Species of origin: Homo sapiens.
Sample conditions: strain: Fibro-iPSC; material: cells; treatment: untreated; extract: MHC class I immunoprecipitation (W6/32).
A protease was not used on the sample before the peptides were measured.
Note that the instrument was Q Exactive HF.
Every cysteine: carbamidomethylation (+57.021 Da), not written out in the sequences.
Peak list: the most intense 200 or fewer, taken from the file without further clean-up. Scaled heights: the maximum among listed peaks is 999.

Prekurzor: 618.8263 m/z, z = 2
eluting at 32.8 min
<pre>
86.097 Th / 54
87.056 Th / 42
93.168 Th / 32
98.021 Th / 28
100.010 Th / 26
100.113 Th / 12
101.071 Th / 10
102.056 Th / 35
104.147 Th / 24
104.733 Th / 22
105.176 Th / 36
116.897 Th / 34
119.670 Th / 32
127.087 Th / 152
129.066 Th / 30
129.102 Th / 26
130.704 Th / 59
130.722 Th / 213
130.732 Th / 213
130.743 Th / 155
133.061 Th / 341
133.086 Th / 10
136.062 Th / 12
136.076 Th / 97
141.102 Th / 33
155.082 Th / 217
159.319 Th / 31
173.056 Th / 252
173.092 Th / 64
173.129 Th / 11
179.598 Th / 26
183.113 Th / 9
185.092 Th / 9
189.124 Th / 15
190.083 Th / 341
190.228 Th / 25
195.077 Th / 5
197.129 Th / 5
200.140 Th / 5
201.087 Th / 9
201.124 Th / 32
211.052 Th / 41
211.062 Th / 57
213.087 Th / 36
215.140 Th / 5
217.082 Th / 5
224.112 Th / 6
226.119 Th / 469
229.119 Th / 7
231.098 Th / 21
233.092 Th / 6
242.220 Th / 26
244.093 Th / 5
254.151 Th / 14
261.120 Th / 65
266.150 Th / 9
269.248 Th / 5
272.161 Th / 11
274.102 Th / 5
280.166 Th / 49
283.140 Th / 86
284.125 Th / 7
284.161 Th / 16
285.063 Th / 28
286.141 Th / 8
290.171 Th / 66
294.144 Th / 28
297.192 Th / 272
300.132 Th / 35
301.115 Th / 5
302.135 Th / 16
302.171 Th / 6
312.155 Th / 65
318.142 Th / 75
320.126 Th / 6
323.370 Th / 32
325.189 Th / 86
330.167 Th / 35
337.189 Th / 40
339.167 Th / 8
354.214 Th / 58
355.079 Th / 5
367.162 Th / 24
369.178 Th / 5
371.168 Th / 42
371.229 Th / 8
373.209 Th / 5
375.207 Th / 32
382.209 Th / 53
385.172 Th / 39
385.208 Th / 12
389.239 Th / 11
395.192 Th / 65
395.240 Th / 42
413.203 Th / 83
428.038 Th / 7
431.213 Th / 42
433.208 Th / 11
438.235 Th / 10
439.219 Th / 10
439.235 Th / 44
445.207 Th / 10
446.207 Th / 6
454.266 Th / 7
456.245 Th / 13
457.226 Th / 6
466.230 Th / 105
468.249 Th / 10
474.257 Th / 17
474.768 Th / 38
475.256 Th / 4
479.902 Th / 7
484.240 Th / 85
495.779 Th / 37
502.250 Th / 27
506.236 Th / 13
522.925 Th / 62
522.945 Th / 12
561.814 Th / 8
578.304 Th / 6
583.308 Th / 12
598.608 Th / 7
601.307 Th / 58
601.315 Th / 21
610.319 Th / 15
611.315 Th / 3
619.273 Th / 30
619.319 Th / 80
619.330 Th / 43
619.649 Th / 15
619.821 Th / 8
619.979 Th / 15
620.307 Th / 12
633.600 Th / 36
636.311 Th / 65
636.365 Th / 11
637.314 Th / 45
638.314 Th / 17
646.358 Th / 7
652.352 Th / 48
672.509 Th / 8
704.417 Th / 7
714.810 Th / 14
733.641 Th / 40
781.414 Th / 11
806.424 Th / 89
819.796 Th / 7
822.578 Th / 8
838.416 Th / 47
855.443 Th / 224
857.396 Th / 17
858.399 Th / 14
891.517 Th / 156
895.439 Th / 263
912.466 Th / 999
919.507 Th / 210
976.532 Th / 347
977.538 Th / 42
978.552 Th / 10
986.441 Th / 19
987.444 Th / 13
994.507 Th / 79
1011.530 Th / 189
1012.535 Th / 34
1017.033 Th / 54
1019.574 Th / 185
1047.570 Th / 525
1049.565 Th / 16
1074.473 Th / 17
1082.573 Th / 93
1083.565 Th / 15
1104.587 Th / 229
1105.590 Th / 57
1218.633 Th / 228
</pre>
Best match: GPAVGPRGNLGAGN - confident
Modified residues: none; Molecular formula: C51H85N19O17; Monoisotopic mass: 1235.6371 Da; Intensity explained: 61%; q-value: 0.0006; Species: Homo sapiens
Interpreted peaks:
m/z 912.466: y10
m/z 1047.570: b12
m/z 226.119: b3
m/z 976.532: b11
m/z 190.083: y2
m/z 133.061: y1
m/z 297.192: a4
m/z 895.439: y10-NH3
m/z 173.056: y2-NH3
m/z 1104.587: b13
m/z 855.443: y9
m/z 155.082: b2
m/z 919.507: b10
m/z 1011.530: y11
m/z 1019.574: a12
m/z 891.517: a10
m/z 127.087: a2
m/z 1082.573: y12
m/z 806.424: b9
m/z 325.189: b4
m/z 994.507: y11-NH3
m/z 318.142: y4
m/z 261.120: y3
m/z 354.214: a5
m/z 1105.590: b13 isotope
m/z 86.097: imm. L/I
m/z 382.209: b5
m/z 838.416: y9-NH3
m/z 87.056: imm. N
m/z 977.538: b11 isotope
m/z 300.132: y4-H2O
m/z 1012.535: y11 isotope
m/z 129.066: internal GA
m/z 610.319: parent-NH3²⁺
m/z 254.151: internal VGP
m/z 101.071: internal GA-CO
m/z 244.093: y3-NH3
m/z 301.115: y4-NH3